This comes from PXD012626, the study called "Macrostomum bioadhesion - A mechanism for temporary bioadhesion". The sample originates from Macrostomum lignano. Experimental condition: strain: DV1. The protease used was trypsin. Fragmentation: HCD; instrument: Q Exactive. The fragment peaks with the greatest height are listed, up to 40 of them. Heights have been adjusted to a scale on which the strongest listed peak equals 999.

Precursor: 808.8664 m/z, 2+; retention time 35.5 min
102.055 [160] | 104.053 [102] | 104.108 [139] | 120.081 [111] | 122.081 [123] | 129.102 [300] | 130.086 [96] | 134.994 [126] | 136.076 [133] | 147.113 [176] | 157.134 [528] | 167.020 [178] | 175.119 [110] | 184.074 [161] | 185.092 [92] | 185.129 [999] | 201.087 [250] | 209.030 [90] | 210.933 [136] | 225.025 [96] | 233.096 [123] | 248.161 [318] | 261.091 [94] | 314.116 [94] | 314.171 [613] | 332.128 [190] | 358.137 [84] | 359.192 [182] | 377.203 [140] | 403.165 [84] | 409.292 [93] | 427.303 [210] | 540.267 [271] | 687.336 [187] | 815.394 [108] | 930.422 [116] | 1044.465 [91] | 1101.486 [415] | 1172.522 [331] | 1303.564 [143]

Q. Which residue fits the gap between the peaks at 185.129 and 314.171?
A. Measured gap 129.042 versus residue mass 129.043: a match to glutamate (E).

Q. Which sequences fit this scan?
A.
- LAEMAGNDQFYETK - 0.99

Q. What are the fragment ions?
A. 185.129 b2, 314.171 b3, 157.134 a2, 1101.486 y9, 1172.522 y10, 248.161 y2, 129.102 y1-H2O, 540.267 y4, 201.087 int(AE), 332.128 int(AEM), 687.336 y5, 359.192 y3-H2O, 147.113 y1, 102.055 immonium E, 1303.564 y11, 377.203 y3, 136.076 immonium Y, 233.096 int(EM-CO), 930.422 y7, 120.081 immonium F, 815.394 y6, 104.053 immonium M, 130.086 y1-NH3, 261.091 int(EM), 314.116 int(AEM-H2O), 1044.465 y8, 403.165 int(AEMA), 358.137 int(NDQ)

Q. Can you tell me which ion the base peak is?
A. The peak at m/z 185.129 is b2: the first 2 residues (LA), charge 1+.